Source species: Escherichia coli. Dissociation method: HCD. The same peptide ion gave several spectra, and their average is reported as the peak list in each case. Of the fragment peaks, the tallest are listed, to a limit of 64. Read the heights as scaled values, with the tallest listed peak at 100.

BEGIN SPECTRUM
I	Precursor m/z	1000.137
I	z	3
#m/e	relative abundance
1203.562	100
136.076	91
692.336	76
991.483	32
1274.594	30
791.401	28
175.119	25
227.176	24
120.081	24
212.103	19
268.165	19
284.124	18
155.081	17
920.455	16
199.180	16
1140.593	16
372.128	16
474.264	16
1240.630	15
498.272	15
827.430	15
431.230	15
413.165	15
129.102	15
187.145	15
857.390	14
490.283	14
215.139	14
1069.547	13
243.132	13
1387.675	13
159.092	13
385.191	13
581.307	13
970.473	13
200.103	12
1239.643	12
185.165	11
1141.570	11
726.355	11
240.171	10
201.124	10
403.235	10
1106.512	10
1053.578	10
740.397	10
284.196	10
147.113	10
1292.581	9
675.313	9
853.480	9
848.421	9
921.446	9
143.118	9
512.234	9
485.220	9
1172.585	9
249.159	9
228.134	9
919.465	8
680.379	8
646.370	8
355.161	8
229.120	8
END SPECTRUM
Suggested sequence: TIPN(deam)C(cam)ISYDPAYAYEVAVIMHDGLER
How sure: high
Theoretical neutral mass: 2997.3888 Da
Source protein: Pyruvate dehydrogenase E1 component (aceE, P0AFG8)
Location: 652-677
Stretches of unproven order: T1-I2, P3-S7, Y8-E15, H21-D22, G23-E25
Ions assigned: immonium Y = 136.08 | y(1) = 175.12 | a(2) = 187.15 | b(2) = 215.14 | y(4)-17^2 = 229.12 | int. DPA = 284.12 | a(3) = 284.20 | y(6)-17^2 = 355.16 | y(4) = 474.26 | y(6) = 726.36 | y(7) = 857.39 | y(8) = 970.47 | y(9) = 1069.55 | y(19)^2 = 1106.51 | y(10) = 1140.59 | y(11) = 1239.64 | y(11) M+1 = 1240.63